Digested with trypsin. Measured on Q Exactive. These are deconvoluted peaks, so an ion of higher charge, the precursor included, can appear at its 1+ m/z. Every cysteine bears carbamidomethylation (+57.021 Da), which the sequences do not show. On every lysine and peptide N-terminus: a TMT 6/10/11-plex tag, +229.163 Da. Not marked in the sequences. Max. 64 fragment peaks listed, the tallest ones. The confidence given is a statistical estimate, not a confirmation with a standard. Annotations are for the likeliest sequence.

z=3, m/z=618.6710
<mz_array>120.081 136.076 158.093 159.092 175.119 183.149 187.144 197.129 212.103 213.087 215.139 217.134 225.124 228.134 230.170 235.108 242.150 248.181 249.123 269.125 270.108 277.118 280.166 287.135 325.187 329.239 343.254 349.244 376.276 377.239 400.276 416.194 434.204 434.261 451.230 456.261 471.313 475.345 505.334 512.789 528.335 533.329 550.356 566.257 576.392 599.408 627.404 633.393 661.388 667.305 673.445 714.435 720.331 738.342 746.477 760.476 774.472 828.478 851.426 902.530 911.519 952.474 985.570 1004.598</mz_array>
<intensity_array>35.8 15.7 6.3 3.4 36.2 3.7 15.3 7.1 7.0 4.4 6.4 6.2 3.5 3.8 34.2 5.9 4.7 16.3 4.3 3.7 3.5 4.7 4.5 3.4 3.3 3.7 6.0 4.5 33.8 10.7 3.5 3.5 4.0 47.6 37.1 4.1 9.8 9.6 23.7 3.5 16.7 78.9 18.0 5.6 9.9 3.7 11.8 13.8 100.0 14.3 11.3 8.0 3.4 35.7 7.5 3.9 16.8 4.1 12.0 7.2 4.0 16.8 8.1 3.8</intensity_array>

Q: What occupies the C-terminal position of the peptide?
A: Arginine (R)

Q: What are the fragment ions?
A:
* 175.119 = y1 +R
* 451.230 = y3 +FE
* 566.257 = y4 +D
* 667.305 = y5 +T
* 738.342 = y6 +A
* 851.426 = y7 +I
* 952.474 = y8 +T
* 377.239 = b1 +F
* 434.261 = b2 +G
* 533.329 = b3 +V
* 661.388 = b4 +Q
* 774.472 = b5 +L
* 902.530 = b6 +Q
* 158.093 = y1-NH3
* 287.135 = y2-NH3
* 434.204 = y3-NH3
* 720.331 = y6-H2O
* 985.570 = b7-H2O
* 349.244 = a1
* 505.334 = a3
* 633.393 = a4
* 746.477 = a5
* 187.144 = int. TI-CO
* 197.129 = int. TI-H2O
* 215.139 = int. TI
* 228.134 = int. VQ
* 242.150 = int. QL
* 249.123 = int. FE-CO
* 277.118 = int. FE
* 120.081 = F immonium
* 230.170 = tag ion

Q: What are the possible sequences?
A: FGVQLQTIATDFER [99%]

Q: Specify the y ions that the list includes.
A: y1, y3, y4, y5, y6, y7 and y8.